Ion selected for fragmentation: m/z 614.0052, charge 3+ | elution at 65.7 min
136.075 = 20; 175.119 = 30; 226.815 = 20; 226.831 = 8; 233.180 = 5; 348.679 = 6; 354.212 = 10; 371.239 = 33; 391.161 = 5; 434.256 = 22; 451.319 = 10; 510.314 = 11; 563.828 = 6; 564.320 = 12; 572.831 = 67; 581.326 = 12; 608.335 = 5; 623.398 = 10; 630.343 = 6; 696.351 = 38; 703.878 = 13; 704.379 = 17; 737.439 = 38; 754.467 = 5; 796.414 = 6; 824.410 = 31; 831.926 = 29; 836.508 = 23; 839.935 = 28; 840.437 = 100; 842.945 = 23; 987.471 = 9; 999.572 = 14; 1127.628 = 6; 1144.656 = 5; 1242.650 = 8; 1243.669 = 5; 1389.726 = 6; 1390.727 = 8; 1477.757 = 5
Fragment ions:
175.119 → y1
371.239 → y3
754.467 → y6
1144.656 → y9
572.831 → y9(2+)
630.343 → y10(2+)
703.878 → y11(2+)
434.256 → b1
581.326 → b2
696.351 → b3
824.410 → b4
987.471 → b5
354.212 → y3-NH3
510.314 → y4-NH3
623.398 → y5-NH3
737.439 → y6-NH3
836.508 → y7-NH3
999.572 → y8-NH3
1127.628 → y9-NH3
564.320 → y9-NH3(2+)
1242.650 → y10-NH3
1389.726 → y11-NH3
796.414 → a4
608.335 → prec-NH3(3+)
391.161 → int. FDQ
136.075 → immonium Y
704.379 → y11(2+)+i
1390.727 → y11-NH3+i
Proposed peptide: (+304.21)-EFDQYVNLRPVR
Estimated probability: 0.99
Elemental formula: C77[13C]7H131N21[15N]2O23 | Error: -1.4 ppm | Neutral mass: 1838.994 Da

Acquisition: The peptides come from proteins digested with trypsin. The mass spectrometer was Orbitrap Fusion Lumos.